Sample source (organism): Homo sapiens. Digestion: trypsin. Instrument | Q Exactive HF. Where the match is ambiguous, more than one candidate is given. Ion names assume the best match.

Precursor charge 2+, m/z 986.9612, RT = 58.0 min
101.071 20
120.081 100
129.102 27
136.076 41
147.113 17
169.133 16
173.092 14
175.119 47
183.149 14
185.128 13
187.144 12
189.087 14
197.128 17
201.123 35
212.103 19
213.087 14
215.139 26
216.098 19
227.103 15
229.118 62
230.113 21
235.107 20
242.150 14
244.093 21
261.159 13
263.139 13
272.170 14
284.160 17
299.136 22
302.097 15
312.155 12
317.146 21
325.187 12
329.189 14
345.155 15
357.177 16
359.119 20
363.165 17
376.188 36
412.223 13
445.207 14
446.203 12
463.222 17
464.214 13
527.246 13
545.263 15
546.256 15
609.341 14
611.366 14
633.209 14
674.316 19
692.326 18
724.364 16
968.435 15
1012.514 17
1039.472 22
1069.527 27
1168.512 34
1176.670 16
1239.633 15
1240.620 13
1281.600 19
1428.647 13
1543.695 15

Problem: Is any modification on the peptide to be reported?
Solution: No reportable modification.

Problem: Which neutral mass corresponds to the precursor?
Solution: The value is 1971.908 Da, the product of (m/z − 1.00728) and 2.

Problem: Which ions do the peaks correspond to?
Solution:
101.071 imm Q
120.081 imm F
175.119 y(1)
189.087 b(2)
284.160 b(3)-H2O
357.177 int(IQD)
376.188 int(DFI)
412.223 b(4)-H2O
527.246 b(5)-H2O
545.263 b(5)
609.341 y(5)
674.316 b(6)-H2O
692.326 b(6)
724.364 y(6)
968.435 y(8)
1039.472 y(9)
1168.512 y(10)
1281.600 y(11)
1543.695 y(13)

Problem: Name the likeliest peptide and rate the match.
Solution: TSIQDFIEAEDDLSSFR, 0.99

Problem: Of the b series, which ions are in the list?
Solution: b2, b5 and b6.

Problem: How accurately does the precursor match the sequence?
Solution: The deviation from the calculated m/z of 986.9604 is +0.9 ppm.

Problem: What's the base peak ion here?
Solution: At m/z 120.081: imm F, corresponding to the immonium ion of phenylalanine.